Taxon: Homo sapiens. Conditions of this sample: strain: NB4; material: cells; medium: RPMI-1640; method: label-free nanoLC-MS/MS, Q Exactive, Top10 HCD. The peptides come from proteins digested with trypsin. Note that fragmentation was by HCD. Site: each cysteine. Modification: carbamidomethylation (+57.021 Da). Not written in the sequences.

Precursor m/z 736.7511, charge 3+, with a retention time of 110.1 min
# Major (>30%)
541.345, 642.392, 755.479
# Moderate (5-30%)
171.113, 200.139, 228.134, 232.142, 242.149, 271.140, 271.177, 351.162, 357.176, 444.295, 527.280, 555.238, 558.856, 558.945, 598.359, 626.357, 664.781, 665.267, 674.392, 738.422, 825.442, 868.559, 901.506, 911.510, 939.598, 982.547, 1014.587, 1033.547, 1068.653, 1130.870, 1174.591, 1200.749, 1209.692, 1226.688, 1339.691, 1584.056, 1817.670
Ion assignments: 232.14: y2 +GR, 444.30: y4 +LV, 541.35: y5 +P, 271.18: y5(2+), 642.39: y6 +T, 755.48: y7 +L, 868.56: y8 +L, 939.60: y9 +A, 1068.65: y10 +E, 1226.69: y12 +GT, 171.11: b2 +GL, 242.15: b3 +A, 357.18: b4 +D, 527.28: b6 +GL, 626.36: b7 +V, 825.44: b9 +QA, 1339.69: b15, 1209.69: y12-NH3, 598.36: a7, 200.14: int(VQ-CO), 228.13: int(VQ)
Putative peptide: GLADGLVQAGVGTEALLTPLVGR via the M+1 peak
Match probability: 0.90
Formula: C97H167N27O31
Monoisotopic mass: 2206.2321 Da
Matched intensity: 75%
Protein match: Mitogen-activated protein kinase kinase kinase 6 (MAP3K6, O95382)
Protein's organism: Homo sapiens
Measured neutral mass: 2207.231 Da (M+1 peak)